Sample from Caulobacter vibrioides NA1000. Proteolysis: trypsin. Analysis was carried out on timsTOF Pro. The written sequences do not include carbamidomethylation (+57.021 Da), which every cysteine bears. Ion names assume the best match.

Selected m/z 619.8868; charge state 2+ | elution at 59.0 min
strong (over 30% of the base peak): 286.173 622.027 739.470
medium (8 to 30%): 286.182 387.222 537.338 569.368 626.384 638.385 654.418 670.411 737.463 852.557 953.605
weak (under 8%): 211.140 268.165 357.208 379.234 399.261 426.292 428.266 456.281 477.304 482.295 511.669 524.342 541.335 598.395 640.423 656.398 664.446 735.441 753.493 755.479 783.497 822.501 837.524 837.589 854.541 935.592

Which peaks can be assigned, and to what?
* 268.165 = y3-H2O
* 286.173 = y3
* 387.222 = y4
* 399.261 = b4
* 456.281 = b5
* 482.295 = y5-H2O
* 569.368 = b6
* 598.395 = a7
* 626.384 = b7
* 670.411 = y7
* 739.470 = b8
* 783.497 = y8
* 822.501 = y9-H2O
* 852.557 = b9
* 935.592 = b10-H2O
* 953.605 = b10

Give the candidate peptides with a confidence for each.
VVVTGIGLLTPLG
Estimated probability: 99%

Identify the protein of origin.
3-oxoacyl-[acyl-carrier-protein] synthase 2 (CCNA_01750, A0A0H3CA77), residues 4 to 16.

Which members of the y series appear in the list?
y3, y4, y7 and y8.